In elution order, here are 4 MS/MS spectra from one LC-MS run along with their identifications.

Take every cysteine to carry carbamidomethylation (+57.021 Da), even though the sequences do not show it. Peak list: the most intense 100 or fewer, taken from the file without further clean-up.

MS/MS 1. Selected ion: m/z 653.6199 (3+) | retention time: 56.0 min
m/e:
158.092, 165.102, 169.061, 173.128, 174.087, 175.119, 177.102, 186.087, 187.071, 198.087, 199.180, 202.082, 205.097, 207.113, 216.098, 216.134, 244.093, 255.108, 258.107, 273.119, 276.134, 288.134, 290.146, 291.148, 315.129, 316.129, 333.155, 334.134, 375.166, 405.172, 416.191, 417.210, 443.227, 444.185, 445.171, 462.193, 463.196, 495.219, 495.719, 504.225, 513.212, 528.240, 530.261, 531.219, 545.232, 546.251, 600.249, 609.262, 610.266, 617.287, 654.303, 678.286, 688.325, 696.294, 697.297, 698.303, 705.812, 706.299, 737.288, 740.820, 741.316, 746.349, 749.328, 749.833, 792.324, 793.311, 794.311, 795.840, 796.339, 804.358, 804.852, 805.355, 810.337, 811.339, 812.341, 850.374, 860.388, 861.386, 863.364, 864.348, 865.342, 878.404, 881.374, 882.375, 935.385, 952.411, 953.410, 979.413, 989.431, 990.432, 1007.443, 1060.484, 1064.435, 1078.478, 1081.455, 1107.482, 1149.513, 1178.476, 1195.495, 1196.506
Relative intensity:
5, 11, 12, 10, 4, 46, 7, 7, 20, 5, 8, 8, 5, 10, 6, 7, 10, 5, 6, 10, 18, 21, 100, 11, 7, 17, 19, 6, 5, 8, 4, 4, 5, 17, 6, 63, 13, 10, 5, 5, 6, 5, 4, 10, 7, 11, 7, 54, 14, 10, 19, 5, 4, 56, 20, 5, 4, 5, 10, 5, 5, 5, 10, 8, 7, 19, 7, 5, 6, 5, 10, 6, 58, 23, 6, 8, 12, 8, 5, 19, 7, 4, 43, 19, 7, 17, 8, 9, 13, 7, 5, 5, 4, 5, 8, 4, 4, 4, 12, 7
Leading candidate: EGFQSSKNEAANSFGDDR
Match confidence: 99%
Molecular formula: C80H119N25O33
Matched intensity: 82%
Bonds covered: 14 of 17
Neutral mass: 1957.838 Da
Order not shown by the fragments: E1-G2, F3-Q4, S6-K7
Identified fragments: 290.146 -> y2, 462.193 -> b4, 810.337 -> y7, 696.294 -> y6, 609.262 -> y5, 175.119 -> y1, 881.374 -> y8, 811.339 -> y7 M+1, 187.071 -> b2, 697.297 -> y6 M+1, 882.375 -> y8 M+1, 864.348 -> y8-17, 333.155 -> internal GFQ, 793.311 -> y7-17, 276.134 -> internal FQ, 952.411 -> y9, 316.129 -> b3-18, 444.185 -> b4-18, 610.266 -> y5 M+1, 989.431 -> b9-18, 463.196 -> b4 M+1, 169.061 -> b2-18, 1195.495 -> y11, 860.388 -> b8-18, 291.148 -> y2 M+1, 495.219 -> b9-18^2, 749.328 -> b14^2, 273.119 -> y2-17, 244.093 -> internal NE, 531.219 -> b5-18, 804.852 -> y15-17^2, 405.172 -> y3, 202.082 -> internal NS, 953.410 -> y9 M+1, 861.386 -> b8-18 M+1, 1081.455 -> y10, 749.833 -> b14^2 M+1, 935.385 -> y9-17, 990.432 -> b9-18 M+1, 315.129 -> internal NEA, 1196.506 -> y11 M+1, 794.311 -> y7-17 M+1, 216.134 -> internal SK, 177.102 -> internal GF-28, 792.324 -> y7-18, 186.087 -> internal AN, 805.355 -> y15-17^2 M+1, 216.098 -> internal QS, 445.171 -> b4-17, 812.341 -> y7 M+2, 740.820 -> b14-17^2, 698.303 -> y6 M+2, 741.316 -> b14-17^2 M+1, 158.092 -> y1-17, 495.719 -> b9-18^2 M+1, 1007.443 -> b9, 1078.478 -> b10, 746.349 -> b7-18, 443.227 -> internal KNEA, 678.286 -> y6-18, 504.225 -> b9^2, 198.087 -> internal QS-18, 804.358 -> y15-18^2, 205.097 -> internal GF, 863.364 -> y8-18, 417.210 -> internal SSKN, 705.812 -> y13^2, 1149.513 -> b11, 878.404 -> b8, 1178.476 -> y11-17, 1064.435 -> y10-17, 174.087 -> internal NS-28

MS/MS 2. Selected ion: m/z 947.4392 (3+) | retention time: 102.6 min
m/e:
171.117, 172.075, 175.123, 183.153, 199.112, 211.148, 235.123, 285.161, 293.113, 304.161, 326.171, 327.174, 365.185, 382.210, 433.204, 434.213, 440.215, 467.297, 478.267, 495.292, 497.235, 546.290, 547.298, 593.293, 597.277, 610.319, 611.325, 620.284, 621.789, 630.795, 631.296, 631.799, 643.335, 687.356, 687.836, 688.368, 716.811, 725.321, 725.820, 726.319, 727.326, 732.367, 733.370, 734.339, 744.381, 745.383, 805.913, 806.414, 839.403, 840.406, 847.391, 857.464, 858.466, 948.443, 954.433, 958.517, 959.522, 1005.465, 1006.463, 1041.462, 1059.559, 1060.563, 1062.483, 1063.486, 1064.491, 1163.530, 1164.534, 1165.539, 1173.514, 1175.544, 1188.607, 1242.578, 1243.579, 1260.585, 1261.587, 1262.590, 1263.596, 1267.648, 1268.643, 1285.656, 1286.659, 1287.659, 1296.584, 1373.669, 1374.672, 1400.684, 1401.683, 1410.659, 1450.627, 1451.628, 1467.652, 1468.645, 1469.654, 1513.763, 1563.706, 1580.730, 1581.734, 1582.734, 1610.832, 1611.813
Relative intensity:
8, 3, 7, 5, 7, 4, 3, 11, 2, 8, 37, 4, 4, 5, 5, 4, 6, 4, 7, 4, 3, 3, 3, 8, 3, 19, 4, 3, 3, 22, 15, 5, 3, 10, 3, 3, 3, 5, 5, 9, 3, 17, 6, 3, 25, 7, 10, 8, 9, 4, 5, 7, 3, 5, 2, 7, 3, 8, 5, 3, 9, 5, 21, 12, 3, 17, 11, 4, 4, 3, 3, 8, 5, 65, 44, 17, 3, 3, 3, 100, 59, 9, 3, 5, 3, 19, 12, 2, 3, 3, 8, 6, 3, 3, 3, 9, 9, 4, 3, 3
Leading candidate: GNGPTSDLPHGAAYELPTGGTDWIEER
Match confidence: 99%
Molecular formula: C123H182N34O44
Matched intensity: 46%
Bonds covered: 11 of 26
Neutral mass: 2839.296 Da
Order not shown by the fragments: G1-A13, Y14-E15, G20-T21, E26-R27
Identified fragments: 1260.585 -> y11, 1261.587 -> y11 M+1, 326.171 -> internal DLP, 630.795 -> y11^2, 1062.483 -> y9, 1163.530 -> y10, 732.367 -> y5, 1262.590 -> y11 M+2, 631.296 -> y11^2 M+1, 1063.486 -> y9 M+1, 1164.534 -> y10 M+1, 1581.734 -> b16 M+1, 1580.730 -> b16, 1242.578 -> y11-18, 1467.652 -> b15, 304.161 -> y2, 1005.465 -> y8, 1468.645 -> b15 M+1, 733.370 -> y5 M+1, 1243.579 -> y11-18 M+1, 631.799 -> y11^2 M+2, 1373.669 -> y12, 847.391 -> y6, 433.204 -> y3, 1006.463 -> y8 M+1, 725.820 -> b15-17^2, 327.174 -> internal DLP M+1, 434.213 -> internal PHGAA, 1582.734 -> b16 M+2, 1165.539 -> y10 M+2, 1374.672 -> y12 M+1, 1263.596 -> y11 M+3, 546.290 -> y4, 1451.628 -> b15-17 M+1, 621.789 -> y11-18^2, 1450.627 -> b15-17, 1175.544 -> b13, 1563.706 -> b16-17, 1469.654 -> b15 M+2, 1064.491 -> y9 M+2, 597.277 -> internal PHGAAY
Probably co-isolated: LGNPLDPETTIGPMANVR, charge 2, m/z 947.99; its peaks: 382.210 -> b4, 495.292 -> b5, 610.319 -> b6, 687.356 -> y6, 744.381 -> y7, 857.464 -> y8, 958.517 -> y9, 1059.559 -> y10, 1188.607 -> y11, 1285.656 -> y12, 1400.684 -> y13, 1513.763 -> y14

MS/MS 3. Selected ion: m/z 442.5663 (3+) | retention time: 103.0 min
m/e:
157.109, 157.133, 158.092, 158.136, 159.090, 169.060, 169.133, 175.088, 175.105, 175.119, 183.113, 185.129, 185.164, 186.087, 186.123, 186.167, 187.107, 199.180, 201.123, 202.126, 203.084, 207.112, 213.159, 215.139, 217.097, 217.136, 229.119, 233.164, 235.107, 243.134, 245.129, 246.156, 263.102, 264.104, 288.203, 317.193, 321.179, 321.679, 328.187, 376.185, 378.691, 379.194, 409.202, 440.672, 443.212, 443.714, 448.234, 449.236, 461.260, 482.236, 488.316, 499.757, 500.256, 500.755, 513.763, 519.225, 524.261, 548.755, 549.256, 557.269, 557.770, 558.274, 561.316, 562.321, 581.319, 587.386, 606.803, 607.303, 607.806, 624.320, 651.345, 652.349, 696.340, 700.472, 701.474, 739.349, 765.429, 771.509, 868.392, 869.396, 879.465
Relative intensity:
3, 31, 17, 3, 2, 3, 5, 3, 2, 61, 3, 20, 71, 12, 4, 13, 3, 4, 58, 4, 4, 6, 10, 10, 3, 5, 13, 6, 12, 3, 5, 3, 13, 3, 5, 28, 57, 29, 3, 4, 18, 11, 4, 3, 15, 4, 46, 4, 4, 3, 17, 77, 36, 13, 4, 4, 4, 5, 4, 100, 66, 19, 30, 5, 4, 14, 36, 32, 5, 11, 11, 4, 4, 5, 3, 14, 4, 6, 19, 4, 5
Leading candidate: LVDLEDYFRR
Match confidence: 99%
Molecular formula: C60H92N16O18
Matched intensity: 68%
Bonds covered: 6 of 9
Neutral mass: 1324.677 Da
Order not shown by the fragments: L4-E5, Y7-R9
Identified fragments: 557.269 -> y8^2, 499.757 -> y7^2, 185.164 -> a2, 557.770 -> y8^2 M+1, 175.119 -> y1, 201.123 -> internal DL-28, 321.179 -> y4^2, 500.256 -> y7^2 M+1, 606.803 -> y9^2, 607.303 -> y9^2 M+1, 321.679 -> y4^2 M+1, 558.274 -> y8^2 M+2, 868.392 -> y6-17, 378.691 -> y5^2, 158.092 -> y1-17, 739.349 -> y5-17, 229.119 -> internal DL, 186.167 -> a2 M+1, 500.755 -> y7^2 M+2, 379.194 -> y5^2 M+1, 624.320 -> y4-17, 213.159 -> b2, 215.139 -> internal LE-28, 548.755 -> y8-17^2, 607.806 -> y9^2 M+2, 549.256 -> y8-17^2 M+1, 461.260 -> y3-17, 869.396 -> y6-17 M+1, 202.126 -> internal DL-28 M+1, 328.187 -> b3, 157.109 -> y1-18, 243.134 -> internal LE
Probably co-isolated: LALVSILR, charge 2, m/z 442.80; its peaks: 185.129 -> b2, 288.203 -> y2, 488.316 -> y4, 587.386 -> y5, 700.472 -> y6, 771.509 -> y7

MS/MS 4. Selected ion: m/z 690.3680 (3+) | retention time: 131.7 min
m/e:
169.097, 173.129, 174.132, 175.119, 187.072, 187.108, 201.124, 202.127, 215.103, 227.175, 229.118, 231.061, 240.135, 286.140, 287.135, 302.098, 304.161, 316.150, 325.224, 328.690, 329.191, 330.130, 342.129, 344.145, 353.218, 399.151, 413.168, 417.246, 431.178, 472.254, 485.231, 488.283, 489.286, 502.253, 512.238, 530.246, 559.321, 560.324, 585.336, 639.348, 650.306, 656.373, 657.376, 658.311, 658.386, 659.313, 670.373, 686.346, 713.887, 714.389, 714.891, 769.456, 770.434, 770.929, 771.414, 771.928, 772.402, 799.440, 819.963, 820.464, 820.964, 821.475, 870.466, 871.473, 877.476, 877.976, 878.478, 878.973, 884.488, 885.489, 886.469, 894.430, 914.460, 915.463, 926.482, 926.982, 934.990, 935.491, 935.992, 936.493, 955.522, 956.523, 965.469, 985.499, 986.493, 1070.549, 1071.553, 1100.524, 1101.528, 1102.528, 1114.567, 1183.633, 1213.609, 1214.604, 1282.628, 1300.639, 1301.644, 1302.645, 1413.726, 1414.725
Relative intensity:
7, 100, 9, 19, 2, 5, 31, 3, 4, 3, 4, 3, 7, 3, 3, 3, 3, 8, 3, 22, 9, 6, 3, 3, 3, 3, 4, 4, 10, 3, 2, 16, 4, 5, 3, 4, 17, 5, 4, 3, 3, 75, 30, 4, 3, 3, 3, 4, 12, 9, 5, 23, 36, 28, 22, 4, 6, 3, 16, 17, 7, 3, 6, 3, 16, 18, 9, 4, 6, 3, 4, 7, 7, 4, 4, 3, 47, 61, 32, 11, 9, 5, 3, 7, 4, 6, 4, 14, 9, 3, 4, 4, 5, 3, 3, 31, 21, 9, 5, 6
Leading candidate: SLDDVLSRIDADLPAAIER
Match confidence: 99%
Molecular formula: C88H149N25O32
Matched intensity: 86%
Bonds covered: 17 of 18
Neutral mass: 2068.082 Da
Order not shown by the fragments: S1-L2
Identified fragments: 173.129 -> a2, 656.373 -> y6, 935.491 -> y17^2 M+1, 934.990 -> y17^2, 770.434 -> y14^2, 935.992 -> y17^2 M+2, 1300.639 -> b12, 201.124 -> b2, 657.376 -> y6 M+1, 770.929 -> y14^2 M+1, 769.456 -> y7, 328.690 -> y6^2, 1301.644 -> b12 M+1, 175.119 -> y1, 877.976 -> y16^2 M+1, 820.464 -> y15^2 M+1, 559.321 -> y5, 877.476 -> y16^2, 819.963 -> y15^2, 488.283 -> y4, 713.887 -> y13^2, 936.493 -> y17^2 M+3, 431.178 -> b4, 955.522 -> y9, 1302.645 -> b12 M+2, 714.389 -> y13^2 M+1, 174.132 -> a2 M+1, 878.478 -> y16^2 M+2, 329.191 -> y6^2 M+1, 316.150 -> b3, 820.964 -> y15^2 M+2, 240.135 -> internal PAA, 169.097 -> internal PA, 884.488 -> y8, 1414.725 -> b13 M+1, 1070.549 -> y10, 330.130 -> internal DDV, 1413.726 -> b13, 187.108 -> internal DV-28, 502.253 -> a5, 560.324 -> y5 M+1, 714.891 -> y13^2 M+2, 956.523 -> y9 M+1, 417.246 -> y3, 926.482 -> y17-17^2, 215.103 -> internal DV, 229.118 -> internal LD, 878.973 -> y16^2 M+3, 1071.553 -> y10 M+1, 489.286 -> y4 M+1, 413.168 -> b4-18, 886.469 -> b8, 530.246 -> b5, 1114.567 -> b10, 1183.633 -> y11, 302.098 -> internal DAD, 287.135 -> y2-17, 885.489 -> y8 M+1, 344.145 -> internal LDD, 231.061 -> internal DD, 639.348 -> y6-17, 670.373 -> y12^2, 353.218 -> internal LPAA, 472.254 -> internal SRID, 512.238 -> b5-18, 202.127 -> b2 M+1, 304.161 -> y2, 926.982 -> y17-17^2 M+1, 1282.628 -> b12-18, 187.072 -> internal DA

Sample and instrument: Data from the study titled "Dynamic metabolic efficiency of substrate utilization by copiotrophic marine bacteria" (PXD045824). Organisms in this study: Alteromonas macleodii and Ruegeria pomeroyi DSS-3. Conditions of this sample: strain: DSS-3; material: cells; medium: acetate. enzyme=trypsin. Run on Orbitrap Fusion.